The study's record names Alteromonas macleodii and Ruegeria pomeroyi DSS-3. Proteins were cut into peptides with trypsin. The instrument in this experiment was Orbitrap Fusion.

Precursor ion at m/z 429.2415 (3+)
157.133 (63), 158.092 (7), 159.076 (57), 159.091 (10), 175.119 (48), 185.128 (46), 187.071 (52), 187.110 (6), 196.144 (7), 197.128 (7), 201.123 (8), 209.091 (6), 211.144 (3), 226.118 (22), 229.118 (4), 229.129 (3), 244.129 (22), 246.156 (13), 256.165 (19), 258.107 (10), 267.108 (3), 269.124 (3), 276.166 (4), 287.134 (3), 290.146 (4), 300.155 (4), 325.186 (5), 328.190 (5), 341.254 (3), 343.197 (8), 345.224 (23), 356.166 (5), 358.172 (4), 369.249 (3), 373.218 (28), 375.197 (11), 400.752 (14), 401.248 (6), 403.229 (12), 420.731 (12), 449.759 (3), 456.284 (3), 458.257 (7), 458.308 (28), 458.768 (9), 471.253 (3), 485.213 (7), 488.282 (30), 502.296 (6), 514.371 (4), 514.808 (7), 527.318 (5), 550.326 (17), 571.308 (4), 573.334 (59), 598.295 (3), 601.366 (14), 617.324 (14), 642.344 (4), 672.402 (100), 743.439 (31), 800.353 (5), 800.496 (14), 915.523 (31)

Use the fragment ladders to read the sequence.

Precursor record: m/z 429.2415 | charge 3+ | neutral mass 1284.703 Da.

The y-ion series, read from the C-terminus, with a start of 19.018 (water plus a proton):
y1 175.119: +156.101 = R
y2 246.156: +71.037 = A
y3 345.224: +99.068 = V
y4 458.308: +113.084 = L/I
y5 573.334: +115.026 = D
y6 672.402: +99.068 = V
y7 800.496: +128.094 = K
y8 915.523: +115.027 = D
Last y ion to MH+: 370.19 = an unassigned stretch

b series from the N-terminal end, starting value H+ (1.007):
b? 187.071: +186.064 = a gap, perhaps W, or A + D, or E + G
b? 258.107: +71.036 = A

The complement of y 915.523 lies 113.09 from b 258.107: L/I

These singly charged ions give only part of the sequence: [186.064 Da]ALDKVDLVAR. L = Leu or Ile.

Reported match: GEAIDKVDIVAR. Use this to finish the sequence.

186.064: GE, 186.064 by calculation
Peptide mass: 1284.704 Da (calculated).

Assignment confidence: confident
Identified fragments:
  175.119 y1
  246.156 y2
  345.224 y3
  458.308 y4
  573.334 y5
  672.402 y6
  800.496 y7
  400.752 y7 2+
  915.523 y8
  514.808 y9 2+
  550.326 y10 2+
  187.071 b2
  258.107 b3
  471.253 b9 2+
  158.092 y1-NH3
  229.129 y2-NH3
  328.190 y6-NH3 2+
  159.076 a2
  201.123 internal ID-CO
  229.118 internal ID
  244.129 internal DK
  300.155 internal AID
  343.197 internal DKV
  456.284 internal IDKV
Further peaks fit a co-eluting peptide: LAALLAER, 2+, precursor 428.77. Ions: b2 185.128, b3 256.165, b4 369.249, y3 375.197, y4 488.282, y5 601.366, y7 743.439